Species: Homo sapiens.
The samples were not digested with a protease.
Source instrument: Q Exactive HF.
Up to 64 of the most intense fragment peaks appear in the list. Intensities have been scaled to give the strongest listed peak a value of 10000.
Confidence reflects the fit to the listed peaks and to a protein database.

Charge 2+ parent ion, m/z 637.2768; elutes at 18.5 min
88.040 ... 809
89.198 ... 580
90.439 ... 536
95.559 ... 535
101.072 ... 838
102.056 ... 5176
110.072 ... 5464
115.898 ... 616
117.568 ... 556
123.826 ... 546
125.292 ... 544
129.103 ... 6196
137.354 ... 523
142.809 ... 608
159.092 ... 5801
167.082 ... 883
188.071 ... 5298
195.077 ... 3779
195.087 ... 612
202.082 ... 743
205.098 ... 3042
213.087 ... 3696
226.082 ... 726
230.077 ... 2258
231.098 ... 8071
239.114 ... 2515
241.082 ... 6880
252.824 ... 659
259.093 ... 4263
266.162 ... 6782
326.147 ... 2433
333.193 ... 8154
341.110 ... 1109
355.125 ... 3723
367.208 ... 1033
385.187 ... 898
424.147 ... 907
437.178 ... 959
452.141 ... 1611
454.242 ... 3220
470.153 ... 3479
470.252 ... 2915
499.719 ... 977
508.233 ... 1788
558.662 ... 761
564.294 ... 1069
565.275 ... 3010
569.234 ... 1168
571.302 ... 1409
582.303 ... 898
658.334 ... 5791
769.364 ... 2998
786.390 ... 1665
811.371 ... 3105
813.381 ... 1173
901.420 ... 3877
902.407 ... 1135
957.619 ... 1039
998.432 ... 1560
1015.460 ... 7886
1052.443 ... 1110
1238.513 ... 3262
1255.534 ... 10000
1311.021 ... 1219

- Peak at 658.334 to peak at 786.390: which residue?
  The step is 128.056; glutamine (Q) has residue mass 128.059 and matches it.

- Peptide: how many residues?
  Residue count: 10.

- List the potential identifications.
  EENDQSTHKW - secure

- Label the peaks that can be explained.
  imm. D 88.04 | imm. Q 101.07 | a(1) 102.06 | imm. H 110.07 | imm. W 159.09 | internal-ND-CO 202.08 | y(1) 205.10 | internal-ND 230.08 | a(2) 231.10 | internal-TH 239.11 | b(2)-H2O 241.08 | b(2) 259.09 | internal-HK 266.16 | internal-STH 326.15 | y(2) 333.19 | b(3)-H2O 355.13 | internal-THK 367.21 | y(6)-NH3++ 385.19 | internal-STHK 454.24 | b(4)-H2O 470.15 | y(3) 470.25 | y(8)-NH3++ 499.72 | y(8)++ 508.23 | y(4) 571.30 | y(5) 658.33 | y(6)-NH3 769.36 | y(6) 786.39 | y(7) 901.42 | y(8)-NH3 998.43 | y(8) 1015.46